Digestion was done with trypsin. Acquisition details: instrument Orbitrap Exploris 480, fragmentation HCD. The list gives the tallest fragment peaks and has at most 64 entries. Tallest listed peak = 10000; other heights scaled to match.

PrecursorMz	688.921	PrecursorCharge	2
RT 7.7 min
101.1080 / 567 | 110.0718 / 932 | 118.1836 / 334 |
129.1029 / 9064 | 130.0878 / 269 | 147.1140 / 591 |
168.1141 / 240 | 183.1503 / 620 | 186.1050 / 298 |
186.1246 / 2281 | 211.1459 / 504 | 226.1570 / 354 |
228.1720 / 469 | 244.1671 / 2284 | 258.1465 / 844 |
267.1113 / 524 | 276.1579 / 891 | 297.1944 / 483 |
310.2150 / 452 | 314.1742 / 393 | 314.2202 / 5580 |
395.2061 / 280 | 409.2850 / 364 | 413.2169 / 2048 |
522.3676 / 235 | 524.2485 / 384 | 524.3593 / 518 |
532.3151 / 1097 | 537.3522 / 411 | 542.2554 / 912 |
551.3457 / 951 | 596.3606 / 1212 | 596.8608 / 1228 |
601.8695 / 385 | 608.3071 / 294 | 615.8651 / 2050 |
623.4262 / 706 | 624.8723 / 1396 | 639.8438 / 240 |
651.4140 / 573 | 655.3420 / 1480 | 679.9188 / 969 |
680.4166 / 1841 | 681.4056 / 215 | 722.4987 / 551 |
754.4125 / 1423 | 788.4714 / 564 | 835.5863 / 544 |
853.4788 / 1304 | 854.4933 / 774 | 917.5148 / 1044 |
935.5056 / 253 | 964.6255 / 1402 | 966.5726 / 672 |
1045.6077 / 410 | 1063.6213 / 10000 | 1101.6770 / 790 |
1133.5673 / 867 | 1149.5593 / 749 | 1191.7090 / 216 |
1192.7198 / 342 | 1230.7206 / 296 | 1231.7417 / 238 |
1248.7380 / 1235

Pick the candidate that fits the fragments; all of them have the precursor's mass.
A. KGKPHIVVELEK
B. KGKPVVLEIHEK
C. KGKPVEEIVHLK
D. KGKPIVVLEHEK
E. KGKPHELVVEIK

Choice D, KGKPIVVLEHEK. The matched b and y ions number 15 for A, 19 for B, 12 for C, 25 for D and 12 for E.

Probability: 99%
Assigned peaks:
- y1, 147.1140
- y2, 276.1579
- y3, 413.2169
- y4, 542.2554
- y5, 655.3420
- y6, 754.4125
- y7, 853.4788
- y8, 966.5726
- y9, 1063.6213
- y9++, 532.3151
- y10, 1191.7090
- y10++, 596.3606
- y11, 1248.7380
- y11++, 624.8723
- b2, 186.1246
- b3, 314.2202
- b5, 524.3593
- b6, 623.4262
- b7, 722.4987
- b8, 835.5863
- b9, 964.6255
- b10, 1101.6770
- b10++, 551.3457
- b11, 1230.7206
- b11++, 615.8651
- y1-H2O, 129.1029
- y1-NH3, 130.0878
- y2-H2O, 258.1465
- y3-H2O, 395.2061
- y4-H2O, 524.2485
- y9-H2O, 1045.6077
- b2-H2O, 168.1141
- b3-NH3, 297.1944
- b8-H2O++, 409.2850
- a1, 101.1080
- p-H2O++, 679.9188
- p-NH3++, 680.4166
- int(PI-CO), 183.1503
- int(PI), 211.1459
- int(KP), 226.1570
- int(EH), 267.1113
- int(PIV), 310.2150
- int(PIVVL), 522.3676
- int(PIVVLE), 651.4140
- immonium H, 110.0718
- y10++ 13C, 596.8608